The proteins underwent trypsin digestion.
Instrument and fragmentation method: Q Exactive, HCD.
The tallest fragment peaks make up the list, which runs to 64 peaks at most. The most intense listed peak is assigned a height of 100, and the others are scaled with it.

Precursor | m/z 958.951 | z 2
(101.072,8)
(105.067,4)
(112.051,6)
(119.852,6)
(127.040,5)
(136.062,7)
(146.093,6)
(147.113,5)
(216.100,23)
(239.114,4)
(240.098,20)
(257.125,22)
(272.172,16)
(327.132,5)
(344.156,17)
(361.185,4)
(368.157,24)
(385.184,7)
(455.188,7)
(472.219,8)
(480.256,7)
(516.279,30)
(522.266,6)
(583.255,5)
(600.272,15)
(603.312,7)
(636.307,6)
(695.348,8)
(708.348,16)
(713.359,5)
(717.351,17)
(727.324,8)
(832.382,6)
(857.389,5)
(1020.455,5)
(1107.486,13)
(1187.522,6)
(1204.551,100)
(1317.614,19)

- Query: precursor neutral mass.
  Multiplying (m/z − 1.00728) by 2 gives a neutral mass of 1915.887 Da.

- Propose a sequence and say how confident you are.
  SQQQQLPSSTDNSPSNAK (99%)

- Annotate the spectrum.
    101.07 immonium Q
  147.11 y1
  216.10 b2
  257.13 int. QQ
  327.13 b3-NH3
  344.16 b3
  385.18 int. QQQ
  455.19 b4-NH3
  472.22 b4
  516.28 y5
  583.26 b5-NH3
  600.27 b5
  603.31 y6
  695.35 b6-H2O
  713.36 b6
  717.35 y7
  832.38 y8
  1020.46 y10
  1107.49 y11
  1187.52 y12-NH3
  1204.55 y12
  1317.61 y13

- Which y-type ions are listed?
  y1, y5, y6, y7, y8, y10, y11, y12 and y13.

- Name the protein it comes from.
  Rho guanine nucleotide exchange factor 2, isoform D (RhoGEF2, A1ZAN6), residues 639 to 656.

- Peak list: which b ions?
  b2, b3, b4, b5 and b6.

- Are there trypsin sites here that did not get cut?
  Missed cleavages: none.